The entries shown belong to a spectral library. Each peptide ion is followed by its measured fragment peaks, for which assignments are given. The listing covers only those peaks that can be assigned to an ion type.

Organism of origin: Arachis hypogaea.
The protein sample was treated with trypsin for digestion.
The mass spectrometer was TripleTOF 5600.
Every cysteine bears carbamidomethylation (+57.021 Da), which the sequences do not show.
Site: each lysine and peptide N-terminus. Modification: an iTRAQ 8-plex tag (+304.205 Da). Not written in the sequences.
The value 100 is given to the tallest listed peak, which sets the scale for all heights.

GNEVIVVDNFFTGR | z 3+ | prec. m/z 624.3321
175.120 12 y1
230.077 12 int. DN
305.212 8 whole tag
329.147 12 int. VDN
333.182 9 y3
362.234 19 b1
448.279 5 a2
463.227 8 y4-17
476.271 34 b2
480.263 14 y4
577.321 28 a3
605.312 100 b3
627.327 10 y5
704.384 5 b4
741.361 13 y6
817.458 40 b5
856.396 23 y7
916.535 9 b6
955.455 28 y8
1054.511 11 y9
1167.615 12 y10
Estimated probability: 0.99